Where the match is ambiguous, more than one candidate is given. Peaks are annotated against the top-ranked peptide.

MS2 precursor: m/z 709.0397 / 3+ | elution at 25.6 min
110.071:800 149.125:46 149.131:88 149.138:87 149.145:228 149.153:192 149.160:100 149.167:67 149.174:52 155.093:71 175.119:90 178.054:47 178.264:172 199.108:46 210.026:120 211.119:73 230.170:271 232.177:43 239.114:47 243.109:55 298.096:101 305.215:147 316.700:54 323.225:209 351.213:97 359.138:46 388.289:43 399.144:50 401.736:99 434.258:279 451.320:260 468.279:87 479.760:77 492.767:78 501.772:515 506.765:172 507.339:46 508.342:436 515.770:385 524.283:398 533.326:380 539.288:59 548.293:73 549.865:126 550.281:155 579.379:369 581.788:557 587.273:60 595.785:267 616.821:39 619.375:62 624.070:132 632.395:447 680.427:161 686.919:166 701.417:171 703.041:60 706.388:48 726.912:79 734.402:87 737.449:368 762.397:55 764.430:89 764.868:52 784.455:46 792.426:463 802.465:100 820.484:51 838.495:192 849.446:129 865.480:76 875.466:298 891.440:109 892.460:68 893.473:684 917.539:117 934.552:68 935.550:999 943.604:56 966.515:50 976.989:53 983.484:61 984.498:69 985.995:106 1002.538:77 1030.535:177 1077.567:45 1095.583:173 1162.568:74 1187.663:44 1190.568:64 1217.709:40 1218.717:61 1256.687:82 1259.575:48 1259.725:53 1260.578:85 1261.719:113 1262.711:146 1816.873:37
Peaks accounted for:
110.071	immonium H
199.108	int(PT)
211.119	int(TH-CO)
239.114	int(TH)
298.096	int(HC[Carbamidomethyl])
305.215	whole tag
359.138	int(C[Carbamidomethyl]PT)
399.144	int(C[Carbamidomethyl]TH)
434.258	b1
451.320	y1
468.279	y7++
506.765	b6-H2O++
508.342	y2
515.770	b6++
533.326	b2
539.288	y8-H2O++
548.293	y8++
579.379	y3
595.785	b7++
616.821	y9++
632.395	b3
680.427	y4
703.041	precursor-H2O+++
737.449	y5
764.430	a4
764.868	b11-H2O++
792.426	b4
820.484	y6-H2O
838.495	y6
865.480	a5
875.466	b5-H2O
893.473	b5
917.539	y7-H2O
935.550	y7
1002.538	a6
1030.535	b6
1077.567	y8-H2O
1095.583	y8
1162.568	a7
1190.568	b7
First choice: [TMTpro]-EVVC[Carbamidomethyl]THC[Carbamidomethyl]PTGTAGK[TMTpro]
Certainty: 0.99
Competing matches: none
Modifications: a TMTpro tag on the N-terminus, carbamidomethylation on C4, carbamidomethylation on C7 and a TMTpro tag on K14
Intensity explained: 57%
Bonds covered: 13 of 13
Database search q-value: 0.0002
Protein's organism: Mus musculus
Residues whose order the peaks leave open: none

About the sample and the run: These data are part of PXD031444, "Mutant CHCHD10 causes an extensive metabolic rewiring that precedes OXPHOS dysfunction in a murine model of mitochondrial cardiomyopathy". This sample is of Mus musculus origin. Conditions of this sample: material: heart. Enzymatic digestion was performed using trypsin. Mass spectrometer: Orbitrap Fusion Lumos. Fragmentation method: HCD.